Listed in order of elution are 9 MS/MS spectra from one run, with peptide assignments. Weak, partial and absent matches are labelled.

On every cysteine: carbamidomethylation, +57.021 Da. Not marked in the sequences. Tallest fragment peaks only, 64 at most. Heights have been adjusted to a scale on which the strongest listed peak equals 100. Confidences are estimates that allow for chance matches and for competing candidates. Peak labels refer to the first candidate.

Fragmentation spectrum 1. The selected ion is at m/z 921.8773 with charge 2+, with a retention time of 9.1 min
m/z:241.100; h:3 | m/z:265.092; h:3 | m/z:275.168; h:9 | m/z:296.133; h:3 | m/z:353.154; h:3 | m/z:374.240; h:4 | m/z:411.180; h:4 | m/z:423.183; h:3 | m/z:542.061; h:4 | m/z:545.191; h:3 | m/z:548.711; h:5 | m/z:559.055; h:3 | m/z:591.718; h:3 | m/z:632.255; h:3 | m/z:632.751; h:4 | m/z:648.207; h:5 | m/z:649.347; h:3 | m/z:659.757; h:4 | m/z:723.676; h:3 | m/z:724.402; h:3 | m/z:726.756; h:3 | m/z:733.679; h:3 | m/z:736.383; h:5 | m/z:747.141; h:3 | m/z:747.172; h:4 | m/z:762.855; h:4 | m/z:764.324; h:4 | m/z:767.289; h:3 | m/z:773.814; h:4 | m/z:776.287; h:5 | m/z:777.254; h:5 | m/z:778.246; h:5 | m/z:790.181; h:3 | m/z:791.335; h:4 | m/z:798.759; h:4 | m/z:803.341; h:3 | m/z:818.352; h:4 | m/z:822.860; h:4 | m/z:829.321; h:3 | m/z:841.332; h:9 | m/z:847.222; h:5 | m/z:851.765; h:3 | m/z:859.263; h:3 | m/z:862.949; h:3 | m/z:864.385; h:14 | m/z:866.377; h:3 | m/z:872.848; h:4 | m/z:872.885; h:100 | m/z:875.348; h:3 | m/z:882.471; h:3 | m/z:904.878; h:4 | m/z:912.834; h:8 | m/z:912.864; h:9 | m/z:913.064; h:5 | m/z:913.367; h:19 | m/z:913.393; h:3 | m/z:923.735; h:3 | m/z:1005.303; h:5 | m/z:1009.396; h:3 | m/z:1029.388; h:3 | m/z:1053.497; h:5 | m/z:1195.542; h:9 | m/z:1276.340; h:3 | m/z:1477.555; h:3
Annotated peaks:
- 275.168: y2 +QK
- 374.240: y3 +V
- 649.347: y6 +SST
- 736.383: y7 +S
- 1195.542: y11
- 296.133: b3 +HSA
- 353.154: b4 +G
- 648.207: b7 +S[Phospho]GA
- 777.254: b8 +E
- 1009.396: b11-H3PO4
- 545.191: b11-H2O++
- 548.711: b12-H3PO4++
- 726.756: b15-NH3++
- 776.287: b16-NH3++
- 872.885: parent-H3PO4++
- 912.864: parent-H2O++
- 913.367: parent-NH3++
Candidate: HSAGS[Phospho]GAEESNSSSTVQK (prob. 90%)
Error: -1.5 ppm
Share of listed intensity explained: 51%
Bonds covered: 8 of 17
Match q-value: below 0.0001
Order not shown by the fragments: H1-A3, S5-A7, E9-N11, S13-T15, Q17-K18

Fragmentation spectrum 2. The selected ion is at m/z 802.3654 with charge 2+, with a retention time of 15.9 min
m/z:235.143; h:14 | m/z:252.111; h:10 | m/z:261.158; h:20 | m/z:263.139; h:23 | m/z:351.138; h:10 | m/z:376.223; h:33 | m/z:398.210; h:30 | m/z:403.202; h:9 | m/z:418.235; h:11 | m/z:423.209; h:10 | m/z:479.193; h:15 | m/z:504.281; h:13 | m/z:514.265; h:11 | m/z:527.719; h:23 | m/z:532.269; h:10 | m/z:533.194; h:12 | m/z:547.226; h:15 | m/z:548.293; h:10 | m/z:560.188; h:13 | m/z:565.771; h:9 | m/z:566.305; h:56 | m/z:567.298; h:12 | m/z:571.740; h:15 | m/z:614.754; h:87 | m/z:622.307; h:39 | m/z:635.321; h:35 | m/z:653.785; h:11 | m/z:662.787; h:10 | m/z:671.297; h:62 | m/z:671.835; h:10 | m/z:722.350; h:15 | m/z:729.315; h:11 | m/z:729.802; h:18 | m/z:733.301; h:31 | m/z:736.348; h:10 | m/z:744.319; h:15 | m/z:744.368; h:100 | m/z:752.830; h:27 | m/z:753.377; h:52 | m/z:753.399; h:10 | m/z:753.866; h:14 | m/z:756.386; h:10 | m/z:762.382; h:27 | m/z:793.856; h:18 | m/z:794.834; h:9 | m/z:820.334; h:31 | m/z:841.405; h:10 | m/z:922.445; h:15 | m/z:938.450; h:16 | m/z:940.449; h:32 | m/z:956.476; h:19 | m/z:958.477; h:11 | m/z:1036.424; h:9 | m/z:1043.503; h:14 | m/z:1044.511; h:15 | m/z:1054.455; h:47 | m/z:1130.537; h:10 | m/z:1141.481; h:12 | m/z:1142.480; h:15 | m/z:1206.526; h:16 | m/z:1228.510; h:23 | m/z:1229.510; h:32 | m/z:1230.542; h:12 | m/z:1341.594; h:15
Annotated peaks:
- 261.158: y2 +NK
- 398.210: y3 +H
- 566.305: y5 +PA
- 733.301: y6 +S[Phospho]
- 820.334: y7 +S
- 479.193: y8++ +H
- 1054.455: y9 +P
- 527.719: y9++
- 1141.481: y10 +S
- 1228.510: y11 +S
- 614.754: y11++
- 1341.594: y12 +I
- 671.297: y12++
- 752.830: y13++ +Y
- 263.139: b2 +VY
- 376.223: b3 +I
- 1206.526: b11
- 729.315: b13++ +HN
- 635.321: y6-H3PO4
- 722.350: y7-H3PO4
- 956.476: y9-H3PO4
- 1036.424: y9-H2O
- 1043.503: y10-H3PO4
- 1130.537: y11-H3PO4
- 565.771: y11-H3PO4++
- 622.307: y12-H3PO4++
- 662.787: y12-NH3++
- 744.319: y13-NH3++
- 532.269: b5-H2O
- 940.449: b9-H3PO4
- 235.143: a2
- 753.377: parent-H3PO4++
- 793.856: parent-NH3++
- 252.111: HN internal
- 1044.511: y10-H3PO4 M+1
- 1142.480: y10 M+1
- 1229.510: y11 M+1
Candidate: VYISSPHSS[Phospho]PAHNK (prob. 98%)
Error: -1.8 ppm
Share of listed intensity explained: 69%
Bonds covered: 12 of 13
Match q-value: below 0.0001
Order not shown by the fragments: P10-A11

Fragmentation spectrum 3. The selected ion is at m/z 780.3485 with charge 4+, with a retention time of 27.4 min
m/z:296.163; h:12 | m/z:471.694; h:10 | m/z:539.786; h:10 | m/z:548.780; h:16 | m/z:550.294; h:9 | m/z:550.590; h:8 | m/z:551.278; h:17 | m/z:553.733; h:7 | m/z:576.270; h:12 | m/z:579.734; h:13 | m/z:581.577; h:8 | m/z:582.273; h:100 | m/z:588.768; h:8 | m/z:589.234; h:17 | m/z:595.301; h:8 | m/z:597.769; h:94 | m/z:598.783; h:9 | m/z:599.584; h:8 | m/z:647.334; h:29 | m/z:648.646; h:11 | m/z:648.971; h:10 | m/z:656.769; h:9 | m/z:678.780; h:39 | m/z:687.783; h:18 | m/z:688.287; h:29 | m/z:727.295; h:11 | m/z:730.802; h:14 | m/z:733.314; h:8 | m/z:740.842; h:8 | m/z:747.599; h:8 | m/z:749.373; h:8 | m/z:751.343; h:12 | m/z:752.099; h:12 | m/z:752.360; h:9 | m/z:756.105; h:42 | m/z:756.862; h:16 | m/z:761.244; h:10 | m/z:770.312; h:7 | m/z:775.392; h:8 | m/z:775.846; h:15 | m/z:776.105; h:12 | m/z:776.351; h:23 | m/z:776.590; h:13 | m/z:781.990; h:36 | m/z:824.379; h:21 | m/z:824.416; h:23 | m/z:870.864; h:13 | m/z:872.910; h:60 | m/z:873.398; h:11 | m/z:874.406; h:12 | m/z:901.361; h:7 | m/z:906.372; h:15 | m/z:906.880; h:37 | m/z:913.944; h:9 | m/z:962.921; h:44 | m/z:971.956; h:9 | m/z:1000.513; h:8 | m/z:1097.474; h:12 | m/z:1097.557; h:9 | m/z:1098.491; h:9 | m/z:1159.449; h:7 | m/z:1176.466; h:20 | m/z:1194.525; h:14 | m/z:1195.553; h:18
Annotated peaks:
- 550.294: y4
- 647.334: y5 +P
- 901.361: y7 +SS[Phospho]
- 1097.474: y9 +PV
- 1194.525: y10 +P
- 597.769: y10++
- 775.846: y14++
- 824.379: y15++ +P
- 872.910: y16++ +P
- 582.273: y16+++
- 971.956: y18++ +PT
- 595.301: b5
- 1176.466: b10
- 687.783: b12++ +PT
- 870.864: b16++
- 906.372: b17++ +A
- 962.921: b18++ +L
- 548.780: y10-H3PO4++
- 588.768: y10-H2O++
- 775.392: y15-H3PO4++
- 471.694: b8-H2O++
- 1159.449: b10-NH3
- 579.734: b10-H2O++
- 678.780: b12-H2O++
- 727.295: b13-H2O++
- 913.944: b18-H3PO4++
- 776.105: parent-NH3++++
- 551.278: PPGDAL internal
- 688.287: b12++ M+1
- 776.351: parent-NH3++++ M+1
Candidate: NSQKHS[Phospho]PTSEPTPPGDALPPVSS[Phospho]PHTHR (prob. 55%); alternatively NSQKHS[Phospho]PTSEPTPPGDALPPVS[Phospho]SPHTHR (prob. 15%); alternatively NS[Phospho]QKHSPTSEPTPPGDALPPVSS[Phospho]PHTHR (prob. 5%); alternatively anything else (prob. 25%)
Positional isomers that this scan does not fully resolve.

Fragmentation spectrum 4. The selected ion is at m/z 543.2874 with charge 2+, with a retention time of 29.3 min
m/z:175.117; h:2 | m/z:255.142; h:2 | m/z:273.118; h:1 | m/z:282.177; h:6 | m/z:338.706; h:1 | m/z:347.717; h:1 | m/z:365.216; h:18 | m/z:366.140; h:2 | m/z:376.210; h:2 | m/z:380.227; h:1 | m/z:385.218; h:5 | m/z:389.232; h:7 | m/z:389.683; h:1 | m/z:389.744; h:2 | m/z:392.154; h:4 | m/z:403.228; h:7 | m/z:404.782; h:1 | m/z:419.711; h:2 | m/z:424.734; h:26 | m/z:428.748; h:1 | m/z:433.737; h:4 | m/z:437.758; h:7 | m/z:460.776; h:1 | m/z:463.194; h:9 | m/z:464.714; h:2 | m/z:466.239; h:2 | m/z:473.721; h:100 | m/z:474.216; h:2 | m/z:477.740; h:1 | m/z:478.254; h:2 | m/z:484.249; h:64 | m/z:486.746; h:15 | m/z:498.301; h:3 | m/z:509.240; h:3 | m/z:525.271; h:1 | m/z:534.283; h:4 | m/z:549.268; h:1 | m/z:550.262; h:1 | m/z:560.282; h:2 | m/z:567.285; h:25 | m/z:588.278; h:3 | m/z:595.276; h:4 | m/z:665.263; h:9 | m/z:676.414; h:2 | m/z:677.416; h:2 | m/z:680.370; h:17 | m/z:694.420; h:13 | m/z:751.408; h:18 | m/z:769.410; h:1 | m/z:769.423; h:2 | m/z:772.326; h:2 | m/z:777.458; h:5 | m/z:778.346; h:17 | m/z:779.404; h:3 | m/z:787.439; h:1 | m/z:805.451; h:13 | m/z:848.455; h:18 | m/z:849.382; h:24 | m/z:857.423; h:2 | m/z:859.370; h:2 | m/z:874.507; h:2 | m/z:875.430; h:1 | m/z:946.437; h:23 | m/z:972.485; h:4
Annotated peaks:
- 385.218: y3 +HTK
- 498.301: y4 +I
- 694.420: y6 +PV
- 347.717: y6++
- 875.430: y7 +T[Phospho]
- 972.485: y8 +P
- 486.746: y8++
- 392.154: b3 +IPT[Phospho]
- 588.278: b5 +PV
- 419.711: b7++ +IH
- 676.414: y6-H2O
- 338.706: y6-H2O++
- 777.458: y7-H3PO4
- 857.423: y7-H2O
- 389.232: y7-H3PO4++
- 874.507: y8-H3PO4
- 437.758: y8-H3PO4++
- 477.740: y8-H2O++
- 560.282: a5
- 534.283: parent-H2O++
Candidate: IPT[Phospho]PVIHTK (prob. 99%)
Error: -7.3 ppm
Share of listed intensity explained: 16%
Bonds covered: 6 of 8
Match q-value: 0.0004
Order not shown by the fragments: P4-V5, T8-K9

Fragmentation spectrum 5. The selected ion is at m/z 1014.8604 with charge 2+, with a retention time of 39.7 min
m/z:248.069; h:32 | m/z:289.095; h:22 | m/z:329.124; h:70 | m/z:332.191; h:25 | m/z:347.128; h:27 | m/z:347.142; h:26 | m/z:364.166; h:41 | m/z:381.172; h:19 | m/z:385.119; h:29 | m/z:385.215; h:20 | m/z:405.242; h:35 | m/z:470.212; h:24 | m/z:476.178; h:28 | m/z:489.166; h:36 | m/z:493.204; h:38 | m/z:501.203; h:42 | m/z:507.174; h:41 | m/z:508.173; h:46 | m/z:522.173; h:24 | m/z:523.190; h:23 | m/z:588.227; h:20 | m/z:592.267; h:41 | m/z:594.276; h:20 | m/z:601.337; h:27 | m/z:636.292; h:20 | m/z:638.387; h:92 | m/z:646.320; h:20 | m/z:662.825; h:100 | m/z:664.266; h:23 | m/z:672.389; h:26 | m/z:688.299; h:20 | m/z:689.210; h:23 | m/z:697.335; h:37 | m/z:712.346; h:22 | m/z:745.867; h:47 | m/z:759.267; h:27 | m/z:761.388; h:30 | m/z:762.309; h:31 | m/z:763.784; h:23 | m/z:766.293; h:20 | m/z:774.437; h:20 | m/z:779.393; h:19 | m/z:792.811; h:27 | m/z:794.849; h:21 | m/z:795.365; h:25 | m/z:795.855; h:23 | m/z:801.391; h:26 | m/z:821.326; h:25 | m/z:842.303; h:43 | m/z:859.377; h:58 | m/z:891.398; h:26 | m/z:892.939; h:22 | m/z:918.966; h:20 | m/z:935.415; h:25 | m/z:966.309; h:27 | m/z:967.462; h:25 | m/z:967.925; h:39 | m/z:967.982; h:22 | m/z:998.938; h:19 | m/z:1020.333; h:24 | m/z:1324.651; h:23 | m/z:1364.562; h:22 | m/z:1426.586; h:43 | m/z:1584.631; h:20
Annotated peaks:
- 493.204: y4
- 592.267: y5 +V
- 759.267: y6 +S[Phospho]
- 248.069: b2 +CS
- 347.142: b3 +V
- 507.174: b4 +C
- 476.178: y4-NH3
- 821.326: y7-H3PO4
- 508.173: y8-NH3++
- 664.266: y11-H3PO4++
- 1584.631: y13-H3PO4
- 792.811: y13-H3PO4++
- 329.124: b3-H2O
- 489.166: b4-H2O
Candidate: CSVCPDYDLCS[Phospho]VCEGK (prob. 98%)
Error: -3.5 ppm
Share of listed intensity explained: 24%
Bonds covered: 6 of 15
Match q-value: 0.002
Order not shown by the fragments: C1-S2, P5-C10, C13-K16

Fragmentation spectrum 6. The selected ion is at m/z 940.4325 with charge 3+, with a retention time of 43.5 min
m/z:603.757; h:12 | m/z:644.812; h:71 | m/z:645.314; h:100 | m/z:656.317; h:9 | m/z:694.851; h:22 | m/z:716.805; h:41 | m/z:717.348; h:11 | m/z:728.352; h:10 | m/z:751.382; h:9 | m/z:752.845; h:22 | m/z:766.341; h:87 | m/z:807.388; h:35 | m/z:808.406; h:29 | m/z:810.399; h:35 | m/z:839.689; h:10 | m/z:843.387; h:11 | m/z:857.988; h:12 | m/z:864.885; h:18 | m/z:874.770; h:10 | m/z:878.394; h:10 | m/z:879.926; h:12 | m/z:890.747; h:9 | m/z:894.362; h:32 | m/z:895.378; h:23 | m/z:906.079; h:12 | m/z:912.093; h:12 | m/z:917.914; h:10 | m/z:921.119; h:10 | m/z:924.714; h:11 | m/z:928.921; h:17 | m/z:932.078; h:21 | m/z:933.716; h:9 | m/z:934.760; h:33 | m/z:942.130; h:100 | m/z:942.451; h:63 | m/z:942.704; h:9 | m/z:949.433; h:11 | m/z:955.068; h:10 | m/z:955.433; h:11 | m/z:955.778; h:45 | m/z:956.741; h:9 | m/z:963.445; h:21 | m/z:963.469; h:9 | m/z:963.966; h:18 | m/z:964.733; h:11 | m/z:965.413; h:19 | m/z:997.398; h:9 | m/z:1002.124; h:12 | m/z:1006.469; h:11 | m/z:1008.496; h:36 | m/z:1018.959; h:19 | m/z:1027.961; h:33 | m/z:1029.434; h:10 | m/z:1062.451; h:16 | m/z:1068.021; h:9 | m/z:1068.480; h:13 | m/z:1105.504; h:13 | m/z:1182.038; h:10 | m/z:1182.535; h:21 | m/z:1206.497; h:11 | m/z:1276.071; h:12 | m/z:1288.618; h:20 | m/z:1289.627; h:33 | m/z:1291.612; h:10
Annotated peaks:
- 1288.618: y13
- 644.812: y13++
- 807.388: y16++ +PEV
- 963.469: y20++
- 894.362: b8
- 1062.451: b10 +PA
- 1206.497: b12 +GS
- 603.757: b12++
- 716.805: b14++ +PE
- 766.341: b15++ +V
- 843.387: b17++ +PG
- 717.348: b15-H3PO4++
- 934.760: parent-NH3+++
- 645.314: y13++ M+1
- 963.966: y20++ M+1
Candidate: RSLPDSAS[Phospho]PAGSPEVPGPCSSSAGLDLK (prob. 40%); alternatively RSLPDS[Phospho]ASPAGSPEVPGPCSSSAGLDLK (prob. 10%); alternatively RS[Phospho]LPDSASPAGSPEVPGPCSSSAGLDLK (prob. 5%); alternatively anything else (prob. 45%)
Positional isomers that this scan does not fully resolve.

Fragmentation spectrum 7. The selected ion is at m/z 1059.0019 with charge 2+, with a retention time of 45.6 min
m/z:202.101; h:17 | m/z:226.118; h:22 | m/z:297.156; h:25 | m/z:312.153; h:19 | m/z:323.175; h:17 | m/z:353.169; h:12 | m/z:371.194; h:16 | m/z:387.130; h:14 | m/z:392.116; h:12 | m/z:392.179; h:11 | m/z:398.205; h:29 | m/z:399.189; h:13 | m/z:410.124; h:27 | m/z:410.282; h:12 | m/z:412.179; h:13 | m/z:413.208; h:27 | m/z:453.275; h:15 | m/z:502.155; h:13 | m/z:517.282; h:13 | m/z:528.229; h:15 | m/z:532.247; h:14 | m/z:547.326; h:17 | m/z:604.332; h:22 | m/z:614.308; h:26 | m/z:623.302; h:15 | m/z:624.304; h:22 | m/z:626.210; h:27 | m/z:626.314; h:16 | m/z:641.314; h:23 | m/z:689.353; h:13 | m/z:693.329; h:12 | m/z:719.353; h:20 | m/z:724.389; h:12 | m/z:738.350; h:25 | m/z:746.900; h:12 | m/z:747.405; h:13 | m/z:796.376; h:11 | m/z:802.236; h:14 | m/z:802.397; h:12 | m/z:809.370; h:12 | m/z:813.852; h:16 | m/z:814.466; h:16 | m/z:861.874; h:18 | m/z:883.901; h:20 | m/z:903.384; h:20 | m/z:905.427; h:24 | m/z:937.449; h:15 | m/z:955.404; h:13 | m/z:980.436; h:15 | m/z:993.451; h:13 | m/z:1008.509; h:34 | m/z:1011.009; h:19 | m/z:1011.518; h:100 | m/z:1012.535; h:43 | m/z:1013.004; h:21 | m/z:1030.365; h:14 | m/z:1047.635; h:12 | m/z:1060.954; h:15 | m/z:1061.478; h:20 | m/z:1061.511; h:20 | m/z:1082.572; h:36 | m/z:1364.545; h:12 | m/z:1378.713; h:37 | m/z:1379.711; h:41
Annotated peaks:
- 413.208: y3 +HEK
- 689.353: y5 +IY
- 1011.518: y8 +PPQ
- 1082.572: y9 +A
- 1378.713: y12 +PQA
- 626.210: b5
- 802.397: y14-NH3++
- 399.189: b4-H3PO4
- 528.229: b5-H3PO4
- 641.314: b6-H3PO4
- 937.449: b9-H3PO4
- 1008.509: b10-H3PO4
- 297.156: PQA internal
- 1379.711: y12 M+1
Candidate: S[Phospho]ESLELPQAAPPQIYHEK (prob. 85%); alternatively anything else (prob. 15%)
Error: +0.7 ppm
Share of listed intensity explained: 33%
Bonds covered: 6 of 17
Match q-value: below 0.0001
Order not shown by the fragments: S1-E5, P7-A9, P11-Q13, I14-Y15, H16-K18

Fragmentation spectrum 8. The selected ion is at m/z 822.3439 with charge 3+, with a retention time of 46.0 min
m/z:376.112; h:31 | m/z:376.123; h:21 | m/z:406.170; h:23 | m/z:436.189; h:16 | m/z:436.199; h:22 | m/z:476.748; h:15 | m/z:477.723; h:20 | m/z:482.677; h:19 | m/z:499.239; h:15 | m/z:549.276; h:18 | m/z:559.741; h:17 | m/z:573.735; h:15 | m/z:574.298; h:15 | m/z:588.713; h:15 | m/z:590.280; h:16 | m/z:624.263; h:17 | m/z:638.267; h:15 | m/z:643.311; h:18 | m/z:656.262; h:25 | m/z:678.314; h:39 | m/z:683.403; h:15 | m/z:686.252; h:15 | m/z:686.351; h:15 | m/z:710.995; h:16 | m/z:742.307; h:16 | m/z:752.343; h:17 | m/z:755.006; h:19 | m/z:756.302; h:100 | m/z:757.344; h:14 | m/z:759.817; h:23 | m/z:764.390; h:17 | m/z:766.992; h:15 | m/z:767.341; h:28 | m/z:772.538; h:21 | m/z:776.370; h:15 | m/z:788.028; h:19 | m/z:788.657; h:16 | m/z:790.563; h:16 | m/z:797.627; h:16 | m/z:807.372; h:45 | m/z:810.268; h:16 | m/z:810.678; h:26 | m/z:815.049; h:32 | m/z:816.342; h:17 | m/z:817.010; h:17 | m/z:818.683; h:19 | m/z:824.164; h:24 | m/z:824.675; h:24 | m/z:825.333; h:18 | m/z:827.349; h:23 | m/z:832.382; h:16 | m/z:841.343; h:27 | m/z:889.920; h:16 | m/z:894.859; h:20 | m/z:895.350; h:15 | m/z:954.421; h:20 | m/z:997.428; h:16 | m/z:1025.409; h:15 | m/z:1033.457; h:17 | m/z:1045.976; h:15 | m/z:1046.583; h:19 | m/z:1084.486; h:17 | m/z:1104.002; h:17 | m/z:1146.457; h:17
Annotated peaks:
- 436.199: y3 +M[Oxidation]NR
- 549.276: y4 +I
- 678.314: y5 +E
- 807.372: y6 +E
- 954.421: y7 +F
- 477.723: y7++
- 376.112: b3 +EMD
- 656.262: b11++
- 756.302: b13++ +AE
- 832.382: y14-H3PO4++
- 482.677: b8-H2O++
- 499.239: b9-H3PO4++
- 1084.486: b10-H3PO4
- 816.342: parent-H2O+++
Candidate: EMDTART[Phospho]PLSEAEFEEIM[Oxidation]NR (prob. 65%); alternatively EMDTARTPLS[Phospho]EAEFEEIM[Oxidation]NR (prob. 15%); alternatively EMDT[Phospho]ARTPLSEAEFEEIM[Oxidation]NR (prob. 10%)
Positional isomers that this scan does not fully resolve.

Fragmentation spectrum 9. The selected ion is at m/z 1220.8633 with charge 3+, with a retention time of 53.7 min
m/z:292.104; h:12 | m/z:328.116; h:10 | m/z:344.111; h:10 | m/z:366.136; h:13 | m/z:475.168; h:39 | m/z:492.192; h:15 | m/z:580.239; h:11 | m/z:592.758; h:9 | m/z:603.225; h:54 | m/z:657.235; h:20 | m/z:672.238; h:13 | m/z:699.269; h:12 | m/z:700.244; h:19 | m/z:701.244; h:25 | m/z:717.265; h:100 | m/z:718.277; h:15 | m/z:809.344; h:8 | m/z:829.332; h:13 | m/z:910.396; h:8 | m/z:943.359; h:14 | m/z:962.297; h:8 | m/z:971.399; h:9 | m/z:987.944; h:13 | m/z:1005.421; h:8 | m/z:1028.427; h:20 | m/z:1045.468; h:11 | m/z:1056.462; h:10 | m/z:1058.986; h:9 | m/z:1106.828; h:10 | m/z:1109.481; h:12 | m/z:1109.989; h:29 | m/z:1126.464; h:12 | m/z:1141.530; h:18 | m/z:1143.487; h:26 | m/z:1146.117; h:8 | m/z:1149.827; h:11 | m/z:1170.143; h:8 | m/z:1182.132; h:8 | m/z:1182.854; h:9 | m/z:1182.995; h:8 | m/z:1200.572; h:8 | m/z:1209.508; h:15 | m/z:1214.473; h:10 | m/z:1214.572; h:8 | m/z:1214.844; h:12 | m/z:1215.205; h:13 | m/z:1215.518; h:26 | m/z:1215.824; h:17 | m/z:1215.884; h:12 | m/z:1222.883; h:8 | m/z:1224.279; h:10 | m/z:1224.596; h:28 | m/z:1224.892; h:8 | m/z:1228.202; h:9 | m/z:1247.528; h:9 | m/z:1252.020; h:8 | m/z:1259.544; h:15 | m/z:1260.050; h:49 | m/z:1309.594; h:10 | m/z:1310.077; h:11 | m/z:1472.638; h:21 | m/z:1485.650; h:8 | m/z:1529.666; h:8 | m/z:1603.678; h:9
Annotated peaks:
- 580.239: y4
- 971.399: y7 +YEV
- 1028.427: y8 +G
- 1141.530: y9 +L
- 1109.481: y18++
- 1259.544: y20++ +NW
- 1472.638: y24++
- 1529.666: y25++ +N
- 475.168: b4
- 603.225: b5 +Q
- 717.265: b6 +N
- 943.359: b8 +PE
- 1143.487: b10 +TV
- 328.116: b3-H2O
- 699.269: b6-H2O
- 700.244: b6-NH3
- 1126.464: b10-NH3
- 1005.421: b17-H3PO4++
- 1252.020: b21-NH3++
- 1214.844: parent-H2O+++
- 1215.205: parent-NH3+++
- 1109.989: y18++ M+1
Candidate: DTEEQNPETVNWEDRPS[Phospho]TPTILGYEVM[Oxidation]EER (prob. 45%); alternatively DTEEQNPETVNWEDRPST[Phospho]PTILGYEVM[Oxidation]EER (prob. 35%); alternatively DTEEQNPETVNWEDRPSTPT[Phospho]ILGYEVM[Oxidation]EER (prob. 10%)
Positional isomers that this scan does not fully resolve.

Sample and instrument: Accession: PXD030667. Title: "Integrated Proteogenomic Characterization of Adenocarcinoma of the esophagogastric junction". Species: Homo sapiens. Digestion of the proteins employed trypsin. The instrument used was autoflex.